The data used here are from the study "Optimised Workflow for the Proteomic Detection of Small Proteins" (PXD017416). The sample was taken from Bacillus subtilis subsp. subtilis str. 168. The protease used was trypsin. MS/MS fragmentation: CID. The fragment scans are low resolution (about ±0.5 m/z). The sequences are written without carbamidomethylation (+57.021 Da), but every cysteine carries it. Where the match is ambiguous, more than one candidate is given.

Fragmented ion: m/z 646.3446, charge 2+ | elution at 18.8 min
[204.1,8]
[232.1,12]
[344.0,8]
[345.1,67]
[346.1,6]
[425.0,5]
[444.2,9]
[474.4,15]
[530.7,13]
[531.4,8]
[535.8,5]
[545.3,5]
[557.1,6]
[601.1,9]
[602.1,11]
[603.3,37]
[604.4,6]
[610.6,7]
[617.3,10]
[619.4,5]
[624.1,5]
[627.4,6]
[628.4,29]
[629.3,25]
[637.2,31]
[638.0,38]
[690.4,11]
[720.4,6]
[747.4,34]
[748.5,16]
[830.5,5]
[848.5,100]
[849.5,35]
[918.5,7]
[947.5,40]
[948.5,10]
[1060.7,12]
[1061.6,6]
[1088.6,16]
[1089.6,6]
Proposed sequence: CALVTGSSRGVGK (confident, 99%)
PTMs: only the fixed ones
Precursor mass error: +2.5 ppm
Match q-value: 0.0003
Protein match: Enoyl-[acyl-carrier-protein] reductase [NADPH] FabL (fabL, P71079)
Protein's organism: Bacillus subtilis
Observed mass: 1290.675 Da
Identified fragments: 204.1: a(2) or y(2); 232.1: b(2); 345.1: b(3); 444.2: b(4); 474.4: y(10)^2+; 530.7: y(11)^2+; 545.3: b(5); 603.3: y(6); 604.4: y(6) M+1; 637.2: p-H2O^2+; 690.4: y(7); 747.4: y(8); 748.5: y(8) M+1; 830.5: y(9)-H2O; 848.5: y(9); 849.5: y(9) M+1; 947.5: y(10); 948.5: y(10) M+1; 1060.7: y(11); 1061.6: y(11) M+1; 1088.6: b(11); 1089.6: b(11) M+1